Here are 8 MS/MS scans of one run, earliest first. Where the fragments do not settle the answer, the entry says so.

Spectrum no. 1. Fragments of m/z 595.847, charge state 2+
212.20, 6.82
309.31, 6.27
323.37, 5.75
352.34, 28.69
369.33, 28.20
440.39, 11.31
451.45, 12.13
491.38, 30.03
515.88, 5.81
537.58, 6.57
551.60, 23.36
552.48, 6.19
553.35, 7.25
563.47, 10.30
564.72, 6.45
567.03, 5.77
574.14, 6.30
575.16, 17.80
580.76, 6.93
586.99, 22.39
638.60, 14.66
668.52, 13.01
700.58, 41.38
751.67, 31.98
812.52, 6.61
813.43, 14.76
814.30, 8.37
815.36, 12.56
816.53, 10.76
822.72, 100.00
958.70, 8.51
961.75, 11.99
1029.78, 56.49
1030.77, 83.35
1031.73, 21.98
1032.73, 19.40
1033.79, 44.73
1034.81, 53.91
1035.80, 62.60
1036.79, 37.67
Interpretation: (tmtpro)-GEFLAPPR
ID confidence: 0.99
Molecular formula: C49[13C]7H88N12[15N]2O14 | Calculated mass: 1189.6780 Da | Intensity explained: 35% | Cleavages seen: 4 of 7 | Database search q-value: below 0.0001 | Taxon: Homo sapiens
Peak labels: 352.34 y3-17; 369.33 y3; 440.39 y4; 491.38 b2; 553.35 y5; 586.99 parent-18^2; 638.60 b3; 700.58 y6; 751.67 b4; 812.52 y7-17; 822.72 b5

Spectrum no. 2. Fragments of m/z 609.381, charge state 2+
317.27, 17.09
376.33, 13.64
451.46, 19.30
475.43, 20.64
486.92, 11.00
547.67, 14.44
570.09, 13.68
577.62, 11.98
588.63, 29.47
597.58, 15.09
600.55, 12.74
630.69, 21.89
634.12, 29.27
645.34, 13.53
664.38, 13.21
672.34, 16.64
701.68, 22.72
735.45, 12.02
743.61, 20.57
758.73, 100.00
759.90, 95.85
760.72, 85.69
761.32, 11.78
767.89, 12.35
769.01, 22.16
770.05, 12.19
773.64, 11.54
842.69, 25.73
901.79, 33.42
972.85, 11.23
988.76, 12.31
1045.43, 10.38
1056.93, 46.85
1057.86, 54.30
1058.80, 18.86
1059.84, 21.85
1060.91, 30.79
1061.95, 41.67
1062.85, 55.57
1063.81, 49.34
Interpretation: (tmtpro)-AVLLAEAAR
ID confidence: 0.99
Molecular formula: C48[13C]7H97N13[15N]2O15 | Calculated mass: 1216.7464 Da | Intensity explained: 21% | Cleavages seen: 6 of 8 | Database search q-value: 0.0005 | Taxon: Homo sapiens
Peak labels: 317.27 y3; 376.33 b1; 475.43 b2; 588.63 b3; 600.55 parent-18^2; 630.69 y6; 701.68 b4; 743.61 y7; 842.69 y8; 901.79 b6; 972.85 b7

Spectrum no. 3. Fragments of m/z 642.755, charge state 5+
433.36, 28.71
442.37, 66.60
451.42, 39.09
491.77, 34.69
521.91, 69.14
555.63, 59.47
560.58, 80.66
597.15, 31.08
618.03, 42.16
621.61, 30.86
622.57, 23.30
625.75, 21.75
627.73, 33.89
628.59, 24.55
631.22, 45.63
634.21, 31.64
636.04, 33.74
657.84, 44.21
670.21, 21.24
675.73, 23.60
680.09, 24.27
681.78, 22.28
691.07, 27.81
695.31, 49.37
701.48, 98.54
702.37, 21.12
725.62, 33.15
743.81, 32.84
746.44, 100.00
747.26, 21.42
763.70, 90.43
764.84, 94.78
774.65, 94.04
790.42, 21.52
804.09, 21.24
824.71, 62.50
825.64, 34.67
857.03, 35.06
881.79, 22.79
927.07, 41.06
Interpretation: (tmtpro)-QPLTVEHMYEDISQDHVK(tmtpro)K(tmtpro)
ID confidence: 0.99
Molecular formula: C124[13C]21H232N30[15N]6O42S | Calculated mass: 3208.7372 Da | Intensity explained: 8% | Cleavages seen: 2 of 18 | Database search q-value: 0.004 | Taxon: Homo sapiens
Peak labels: 433.36 b1 or y1-18; 451.42 y1; 824.71 b11^2

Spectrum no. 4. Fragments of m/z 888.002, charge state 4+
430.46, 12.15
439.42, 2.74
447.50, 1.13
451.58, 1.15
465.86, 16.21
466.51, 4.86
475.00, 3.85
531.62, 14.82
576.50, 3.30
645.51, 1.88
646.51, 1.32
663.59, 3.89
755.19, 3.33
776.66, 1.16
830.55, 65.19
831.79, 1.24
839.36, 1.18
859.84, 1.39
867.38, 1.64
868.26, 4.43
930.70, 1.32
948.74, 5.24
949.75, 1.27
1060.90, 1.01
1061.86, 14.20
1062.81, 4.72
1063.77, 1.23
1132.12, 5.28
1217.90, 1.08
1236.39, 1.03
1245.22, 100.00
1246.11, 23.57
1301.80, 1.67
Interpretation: (tmtpro)-AAESLTAIPEPASPQLLETPIHASQIQK(tmtpro)
ID confidence: 0.90
Molecular formula: C146[13C]14H264N36[15N]4O49 | Calculated mass: 3547.9747 Da | Intensity explained: 46% | Cleavages seen: 5 of 27 | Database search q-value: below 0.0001 | Taxon: Homo sapiens
Peak labels: 430.46 b2-17 or b6-18^2; 439.42 b6^2; 475.00 b7^2; 531.62 b8^2; 576.50 b3; 755.19 y18^3; 830.55 y20^3; 868.26 y21^3; 948.74 b7; 949.75 b7 iso1; 1061.86 b8; 1062.81 b8 iso1; 1132.12 y18^2

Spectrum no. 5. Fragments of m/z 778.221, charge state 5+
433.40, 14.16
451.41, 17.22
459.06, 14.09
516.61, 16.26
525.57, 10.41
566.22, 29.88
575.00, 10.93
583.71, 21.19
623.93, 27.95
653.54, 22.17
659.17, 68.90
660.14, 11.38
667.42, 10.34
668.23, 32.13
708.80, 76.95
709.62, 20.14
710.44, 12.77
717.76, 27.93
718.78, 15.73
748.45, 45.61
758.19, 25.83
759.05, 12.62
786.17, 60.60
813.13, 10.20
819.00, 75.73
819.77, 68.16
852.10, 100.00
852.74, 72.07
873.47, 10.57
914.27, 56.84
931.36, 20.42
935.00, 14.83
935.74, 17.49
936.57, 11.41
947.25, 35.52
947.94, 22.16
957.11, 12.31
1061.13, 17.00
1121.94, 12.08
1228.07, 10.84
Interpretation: (tmtpro)-QPC(cam)PSQYSAIK(tmtpro)EEDLVVWVDPLDGTK(tmtpro)
ID confidence: 0.90
Molecular formula: C156[13C]21H279N35[15N]6O53S | Calculated mass: 3886.0644 Da | Intensity explained: 10% | Cleavages seen: 7 of 25 | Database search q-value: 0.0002 | Taxon: Homo sapiens
Peak labels: 433.40 b1 or y1-18; 451.41 y1; 525.57 y7^2; 575.00 y8^2; 668.23 y9^2; 935.00 b11^2; 1121.94 b14^2; 1228.07 b16^2

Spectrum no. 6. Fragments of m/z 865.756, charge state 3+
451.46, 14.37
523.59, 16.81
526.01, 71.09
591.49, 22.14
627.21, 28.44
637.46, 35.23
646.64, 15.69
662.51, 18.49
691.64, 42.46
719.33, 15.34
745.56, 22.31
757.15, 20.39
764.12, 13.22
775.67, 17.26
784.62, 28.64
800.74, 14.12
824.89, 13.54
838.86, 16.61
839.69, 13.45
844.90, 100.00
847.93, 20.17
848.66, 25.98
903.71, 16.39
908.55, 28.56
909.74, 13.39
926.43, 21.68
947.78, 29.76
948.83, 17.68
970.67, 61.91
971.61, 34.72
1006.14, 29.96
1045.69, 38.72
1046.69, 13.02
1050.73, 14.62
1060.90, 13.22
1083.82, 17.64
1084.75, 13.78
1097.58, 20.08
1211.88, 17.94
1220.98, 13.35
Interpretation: (tmtpro)-DLLEQM(ox)MAEMIGEFPDLHR
ID confidence: 0.70
Not ruled out: (tmtpro)-DLLEQMM(ox)AEMIGEFPDLHR (prob. 0.20)
Same sequence; the site is what is uncertain.
Taxon: Homo sapiens
Peak labels under the best match: 526.01 b6^2; 637.46 y5; 646.64 b3; 691.64 b9^2; 757.15 b10^2; 775.67 b4; 784.62 y6; 903.71 b5; 970.67 y8; 971.61 y8 iso1; 1050.73 b6; 1083.82 y9; 1084.75 y9 iso1

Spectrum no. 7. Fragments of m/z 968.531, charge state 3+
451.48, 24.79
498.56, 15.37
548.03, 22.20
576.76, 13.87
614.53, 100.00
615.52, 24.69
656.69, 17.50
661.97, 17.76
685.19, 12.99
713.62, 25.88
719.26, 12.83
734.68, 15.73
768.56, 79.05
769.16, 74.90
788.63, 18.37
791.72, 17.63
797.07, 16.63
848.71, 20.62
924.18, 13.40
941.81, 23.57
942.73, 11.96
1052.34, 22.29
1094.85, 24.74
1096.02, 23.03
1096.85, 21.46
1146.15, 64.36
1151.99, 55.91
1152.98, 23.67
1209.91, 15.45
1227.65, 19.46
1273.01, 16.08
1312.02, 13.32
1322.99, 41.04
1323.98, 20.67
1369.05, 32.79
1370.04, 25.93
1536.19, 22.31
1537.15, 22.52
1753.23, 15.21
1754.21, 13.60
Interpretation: (tmtpro)-TVEVDFVDINVGC(cam)PIDLVYK(tmtpro)
ID confidence: 0.99
Molecular formula: C120[13C]14H213N25[15N]4O39S | Calculated mass: 2902.5647 Da | Intensity explained: 73% | Cleavages seen: 13 of 19 | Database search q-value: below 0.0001 | Taxon: Homo sapiens
Peak labels: 451.48 y1; 498.56 b6^2; 548.03 b7^2; 576.76 y7^2; 614.53 y2; 615.52 y2 iso1; 656.69 y8^2; 685.19 y9^2; 713.62 y3; 719.26 b10^2; 734.68 y10^2; 768.56 b11^2; 791.72 y11^2; 797.07 b12^2; 848.71 b5; 941.81 y5; 942.73 y5 iso1; 1094.85 b7; 1151.99 y7; 1152.98 y7 iso1; 1209.91 b8; 1312.02 y8; 1322.99 b9; 1323.98 b9 iso1; 1369.05 y9; 1370.04 y9 iso1; 1536.19 b11; 1537.15 b11 iso1; 1753.23 b13; 1754.21 b13 iso1

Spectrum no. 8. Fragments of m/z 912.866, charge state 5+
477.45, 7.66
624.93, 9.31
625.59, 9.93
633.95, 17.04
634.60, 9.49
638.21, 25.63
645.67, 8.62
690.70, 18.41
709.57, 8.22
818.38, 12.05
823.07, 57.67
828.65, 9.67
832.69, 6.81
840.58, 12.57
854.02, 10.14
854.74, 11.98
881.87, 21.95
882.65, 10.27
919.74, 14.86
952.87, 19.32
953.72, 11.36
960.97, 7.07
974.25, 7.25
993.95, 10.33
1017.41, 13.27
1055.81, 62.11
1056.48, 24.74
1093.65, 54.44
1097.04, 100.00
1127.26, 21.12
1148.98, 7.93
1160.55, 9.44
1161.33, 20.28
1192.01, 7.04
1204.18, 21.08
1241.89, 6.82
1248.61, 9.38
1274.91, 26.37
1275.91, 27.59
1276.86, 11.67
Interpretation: (tmtpro)-FQEMIETTLDMDQVENHEFLVK(tmtpro)PSFDPNLSELR
ID confidence: 0.90
Molecular formula: C190[13C]14H317N45[15N]4O64S2 | Calculated mass: 4559.2849 Da | Intensity explained: 13% | Cleavages seen: 5 of 32 | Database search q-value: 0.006 | Taxon: Homo sapiens
Peak labels: 477.45 b5^2; 638.21 y11^2; 709.57 b3; 828.65 y7; 840.58 b4; 1160.55 y27^3 or y10-17; 1274.91 y11

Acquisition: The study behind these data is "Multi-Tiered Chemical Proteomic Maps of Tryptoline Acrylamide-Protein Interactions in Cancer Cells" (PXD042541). Sample organism: Homo sapiens. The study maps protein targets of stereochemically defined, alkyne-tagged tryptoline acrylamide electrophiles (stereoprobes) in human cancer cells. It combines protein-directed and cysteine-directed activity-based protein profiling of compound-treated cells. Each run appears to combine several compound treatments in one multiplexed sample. Experimental condition: strain: Ramos; material: cells. Enzymatic digestion was performed using trypsin. Ions fragmented via CID. Fragments were measured at unit resolution, so match them within 0.5 m/z.